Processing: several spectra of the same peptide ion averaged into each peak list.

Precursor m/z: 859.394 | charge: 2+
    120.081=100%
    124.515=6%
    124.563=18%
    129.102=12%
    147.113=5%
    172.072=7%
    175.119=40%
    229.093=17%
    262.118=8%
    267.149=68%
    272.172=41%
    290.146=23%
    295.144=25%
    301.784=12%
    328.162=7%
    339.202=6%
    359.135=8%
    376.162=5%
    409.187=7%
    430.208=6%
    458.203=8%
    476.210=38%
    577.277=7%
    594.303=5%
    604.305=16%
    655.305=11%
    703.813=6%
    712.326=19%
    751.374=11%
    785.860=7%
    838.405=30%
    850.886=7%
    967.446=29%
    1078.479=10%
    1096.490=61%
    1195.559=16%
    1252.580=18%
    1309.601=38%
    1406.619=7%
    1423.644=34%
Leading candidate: FFNGGVEESFKGEDR, 0.99
Molecular formula: C76H108N20O26 | Matched intensity: 81% | Bond coverage: 12 of 14 | Protein: 2,3-bisphosphoglycerate-independent phosphoglycerate mutase (gpmI, P37689) | Location: 343-357 | Protein's organism: Escherichia coli | Order not fixed by the main ion series: G12-E13
Peak annotations:
immonium F 120.081
a2 267.149
y9 1096.490
y1 175.119
y4 476.210
y12 1309.601
y13 1423.644
y7 838.405
b2 295.144
y2 290.146
y13++ 712.326
y11 1252.580
int. NGG 229.093
y5 604.305
y10 1195.559
y12++ 655.305
y6 751.374
y9-H2O 1078.479
int. FN 262.118
y4-H2O 458.203
y14++ 785.860
b3 409.187
int. NG 172.072
precursor-NH3++ 850.886
y13-NH3 1406.619
int. NGGV 328.162
y13-NH3++ 703.813
int. FNGG 376.162

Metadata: organism=Escherichia coli. Fragmentation by HCD.